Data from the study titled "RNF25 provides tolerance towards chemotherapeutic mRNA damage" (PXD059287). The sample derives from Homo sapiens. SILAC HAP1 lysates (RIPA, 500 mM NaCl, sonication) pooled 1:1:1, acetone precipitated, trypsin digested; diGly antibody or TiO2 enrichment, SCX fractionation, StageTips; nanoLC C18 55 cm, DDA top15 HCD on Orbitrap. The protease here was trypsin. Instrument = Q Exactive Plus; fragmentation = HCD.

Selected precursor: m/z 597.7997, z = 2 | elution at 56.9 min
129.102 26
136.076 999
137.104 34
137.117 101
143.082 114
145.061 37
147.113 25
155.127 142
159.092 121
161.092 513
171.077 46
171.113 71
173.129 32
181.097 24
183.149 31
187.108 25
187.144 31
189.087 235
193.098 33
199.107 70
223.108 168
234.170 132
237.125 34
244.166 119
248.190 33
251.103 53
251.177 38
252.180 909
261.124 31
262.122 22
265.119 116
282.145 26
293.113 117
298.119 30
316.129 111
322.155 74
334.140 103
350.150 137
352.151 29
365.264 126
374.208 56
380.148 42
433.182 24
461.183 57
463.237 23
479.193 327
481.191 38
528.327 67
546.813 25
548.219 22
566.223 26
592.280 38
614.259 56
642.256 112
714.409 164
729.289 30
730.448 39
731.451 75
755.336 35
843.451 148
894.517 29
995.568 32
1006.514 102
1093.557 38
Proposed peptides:
- TSYEWYIPK(+8.01) - very strong
Mods: a heavy SILAC label on K9 | Mass error: +0.0 ppm | Precursor neutral mass: 1193.585 Da | Stretches of unproven order: T1-S2
Peak assignments:
129.102 26 unassigned
136.076 999 immonium Y
137.104 34 unassigned
137.117 101 y1-H2O
143.082 114 unassigned
145.061 37 unassigned
147.113 25 unassigned
155.127 142 y1
159.092 121 immonium W
161.092 513 a2
171.077 46 b2-H2O
171.113 71 unassigned
173.129 32 unassigned
181.097 24 unassigned
183.149 31 unassigned
187.108 25 unassigned
187.144 31 unassigned
189.087 235 b2
193.098 33 unassigned
199.107 70 unassigned
223.108 168 int. SY-CO
234.170 132 y2-H2O
237.125 34 unassigned
244.166 119 unassigned
248.190 33 unassigned
251.103 53 int. SY
251.177 38 unassigned
252.180 909 y2
261.124 31 unassigned
262.122 22 unassigned
265.119 116 int. YE-CO
282.145 26 unassigned
293.113 117 int. YE
298.119 30 int. EW-H2O
316.129 111 int. EW
322.155 74 int. WY-CO
334.140 103 b3-H2O
350.150 137 int. WY
352.151 29 b3
365.264 126 y3
374.208 56 int. YIP
380.148 42 int. SYE
433.182 24 unassigned
461.183 57 int. YEW-H2O
463.237 23 int. WYI
479.193 327 int. YEW
481.191 38 b4
528.327 67 y4
546.813 25 unassigned
548.219 22 unassigned
566.223 26 int. SYEW
592.280 38 int. EWYI
614.259 56 unassigned
642.256 112 int. YEWY
714.409 164 y5
729.289 30 unassigned
730.448 39 unassigned
731.451 75 unassigned
755.336 35 unassigned
843.451 148 y6
894.517 29 unassigned
995.568 32 unassigned
1006.514 102 y7
1093.557 38 unassigned